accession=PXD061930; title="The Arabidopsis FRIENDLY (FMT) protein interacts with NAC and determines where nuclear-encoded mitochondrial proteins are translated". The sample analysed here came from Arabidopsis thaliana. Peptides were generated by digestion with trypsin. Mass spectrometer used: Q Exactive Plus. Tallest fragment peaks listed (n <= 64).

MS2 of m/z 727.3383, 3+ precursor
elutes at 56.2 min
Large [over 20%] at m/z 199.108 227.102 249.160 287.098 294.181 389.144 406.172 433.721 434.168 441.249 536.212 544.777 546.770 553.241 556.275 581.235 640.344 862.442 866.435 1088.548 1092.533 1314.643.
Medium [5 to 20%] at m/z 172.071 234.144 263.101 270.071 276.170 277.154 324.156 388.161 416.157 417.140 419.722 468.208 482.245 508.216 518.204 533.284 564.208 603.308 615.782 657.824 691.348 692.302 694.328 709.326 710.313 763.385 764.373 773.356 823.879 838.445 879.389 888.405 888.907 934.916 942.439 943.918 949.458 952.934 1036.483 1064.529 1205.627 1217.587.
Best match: LYQETSIDGHSSPASSSAQSK
Estimated confidence: good, 90%
Modifications: none
Precursor mass error: -4.5 ppm
Explained intensity: 10%
Bond coverage: 9 of 20
Precursor neutral mass: 2178.993 Da
Order taken from the database: L1-Y2, S6-D8, G9-H10, S12-A14, S15-Q19, S20-K21
Ion assignments: [(234.144, "y2"), (249.160, "a2"), (277.154, "b2"), (615.782, "y13++"), (694.328, "y7"), (773.356, "y16++"), (823.879, "y17++"), (879.389, "y18-H2O++"), (888.405, "y18++"), (888.907, "y18++ iso1"), (943.918, "y19-NH3++"), (949.458, "y10"), (1036.483, "y11")]